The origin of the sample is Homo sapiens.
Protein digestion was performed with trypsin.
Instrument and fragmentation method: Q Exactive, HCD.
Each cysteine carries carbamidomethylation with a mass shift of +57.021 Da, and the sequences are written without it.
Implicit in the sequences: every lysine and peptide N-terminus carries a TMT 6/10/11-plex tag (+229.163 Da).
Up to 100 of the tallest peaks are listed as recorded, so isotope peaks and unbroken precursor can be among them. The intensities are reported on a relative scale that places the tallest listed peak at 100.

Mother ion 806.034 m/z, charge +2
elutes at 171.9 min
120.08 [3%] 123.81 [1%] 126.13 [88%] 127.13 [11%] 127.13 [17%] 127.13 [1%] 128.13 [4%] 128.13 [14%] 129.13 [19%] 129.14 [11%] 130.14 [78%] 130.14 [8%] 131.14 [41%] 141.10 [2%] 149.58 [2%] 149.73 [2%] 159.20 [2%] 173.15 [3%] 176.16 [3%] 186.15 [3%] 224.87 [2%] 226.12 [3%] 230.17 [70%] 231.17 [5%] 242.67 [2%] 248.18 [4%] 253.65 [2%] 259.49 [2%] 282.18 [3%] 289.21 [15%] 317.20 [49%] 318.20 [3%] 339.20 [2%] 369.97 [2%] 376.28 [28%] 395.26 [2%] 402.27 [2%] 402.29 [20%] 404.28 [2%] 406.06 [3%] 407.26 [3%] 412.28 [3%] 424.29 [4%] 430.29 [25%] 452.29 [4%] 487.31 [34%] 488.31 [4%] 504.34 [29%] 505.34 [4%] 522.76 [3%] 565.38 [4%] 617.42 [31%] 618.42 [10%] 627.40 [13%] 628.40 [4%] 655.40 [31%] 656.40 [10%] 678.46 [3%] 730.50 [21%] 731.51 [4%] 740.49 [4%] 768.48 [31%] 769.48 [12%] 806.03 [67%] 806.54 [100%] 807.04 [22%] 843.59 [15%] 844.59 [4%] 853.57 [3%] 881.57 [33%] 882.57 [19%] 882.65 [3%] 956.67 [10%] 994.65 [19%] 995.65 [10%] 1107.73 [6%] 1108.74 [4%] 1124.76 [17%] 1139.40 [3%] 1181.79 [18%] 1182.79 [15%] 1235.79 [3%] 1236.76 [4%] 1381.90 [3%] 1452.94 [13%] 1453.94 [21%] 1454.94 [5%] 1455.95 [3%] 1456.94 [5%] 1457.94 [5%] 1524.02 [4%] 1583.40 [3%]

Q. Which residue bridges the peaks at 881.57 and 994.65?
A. The step is 113.08; leucine or isoleucine (L/I) has residue mass 113.08 and matches it.

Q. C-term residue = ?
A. Lysine, written K.

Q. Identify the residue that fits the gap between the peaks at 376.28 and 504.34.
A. The residue mass of glutamine (Q) is 128.06, which matches the gap of 128.06.

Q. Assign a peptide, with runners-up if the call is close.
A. SLGPALLLLQK
How sure: 99%

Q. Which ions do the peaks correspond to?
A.
- reporter, 126.13
- reporter, 127.13
- reporter, 127.13
- reporter, 127.13
- reporter, 128.13
- reporter, 128.13
- reporter, 129.13
- reporter, 129.14
- reporter, 130.14
- reporter, 130.14
- reporter, 131.14
- internal GPA, 226.12
- intact tag, 230.17
- intact tag+i, 231.17
- internal PAL, 282.18
- a1, 289.21
- b1, 317.20
- b1+i, 318.20
- internal LGPA, 339.20
- y1, 376.28
- internal PALL, 395.26
- a2, 402.29
- b2-H2O, 412.28
- b2, 430.29
- b3, 487.31
- b3+i, 488.31
- y2, 504.34
- y2+i, 505.34
- y3, 617.42
- y3+i, 618.42
- a5, 627.40
- a5+i, 628.40
- b5, 655.40
- b5+i, 656.40
- y4, 730.50
- y4+i, 731.51
- a6, 740.49
- b6, 768.48
- b6+i, 769.48
- p(2+), 806.03
- p(2+)+i, 806.54
- p(2+)+2i, 807.04
- y5, 843.59
- y5+i, 844.59
- a7, 853.57
- b7, 881.57
- b7+i, 882.57
- y6, 956.67
- b8, 994.65
- b8+i, 995.65
- b9, 1107.73
- b9+i, 1108.74
- y8, 1124.76
- y9, 1181.79
- y9+i, 1182.79
- b10, 1235.79

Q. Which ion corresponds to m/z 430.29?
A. The peak at m/z 430.29 belongs to b2, i.e. the first 2 residues (SL), charge 1+.